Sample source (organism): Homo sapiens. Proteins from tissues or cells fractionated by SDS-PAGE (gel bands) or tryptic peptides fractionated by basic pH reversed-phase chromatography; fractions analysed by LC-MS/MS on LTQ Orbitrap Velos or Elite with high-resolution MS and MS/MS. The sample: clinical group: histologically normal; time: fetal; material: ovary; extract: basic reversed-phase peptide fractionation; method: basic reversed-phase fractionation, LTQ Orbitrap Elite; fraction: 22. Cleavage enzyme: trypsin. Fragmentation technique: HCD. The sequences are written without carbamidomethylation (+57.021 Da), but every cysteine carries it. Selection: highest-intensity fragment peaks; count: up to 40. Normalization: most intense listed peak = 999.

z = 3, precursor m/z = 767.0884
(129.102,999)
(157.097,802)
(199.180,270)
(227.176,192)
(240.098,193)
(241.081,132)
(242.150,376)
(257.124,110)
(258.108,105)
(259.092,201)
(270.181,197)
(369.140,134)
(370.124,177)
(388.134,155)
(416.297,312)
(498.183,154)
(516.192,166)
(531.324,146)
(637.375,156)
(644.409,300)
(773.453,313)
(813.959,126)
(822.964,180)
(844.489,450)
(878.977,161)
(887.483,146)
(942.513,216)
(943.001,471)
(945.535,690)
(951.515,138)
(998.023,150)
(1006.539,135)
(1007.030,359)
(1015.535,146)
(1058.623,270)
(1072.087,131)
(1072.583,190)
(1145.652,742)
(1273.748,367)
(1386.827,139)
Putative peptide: (carb)-LLQQEEEIKSLTAEIDRLK [99%]
Modified residues: carbamylation on the N-terminus
Monoisotopic mass: 2298.2431 Da
Precursor error: +0.1 ppm
Matched intensity: 92%
Backbone bonds with an ion: 15 of 18
Species: Homo sapiens
Order not fixed by the main ion series: R17-K19
Peak identities: 129.102 a1; 157.097 b1; 1145.652 y10; 945.535 y8; 943.001 y16-NH3++; 844.489 y7; 242.150 internal-LQ; 1273.748 y11; 1007.030 y17-NH3++; 773.453 y6; 416.297 y3; 644.409 y5; 1058.623 y9; 942.513 y16-H2O++; 259.092 internal-EE; 270.181 b2; 240.098 internal-QE-H2O; 1072.583 y18++ 13C; 822.964 y14++; 370.124 internal-EEE-H2O; 516.192 internal-QEEE; 878.977 y15-NH3++; 637.375 y11++; 388.134 internal-EEE; 531.324 y4; 1015.535 y17++; 887.483 y15++; 1386.827 y12; 951.515 y16++; 1006.539 y17-H2O++; 241.081 internal-EE-H2O; 1072.087 y18++; 813.959 y14-H2O++; 257.124 internal-QQ; 258.108 internal-QE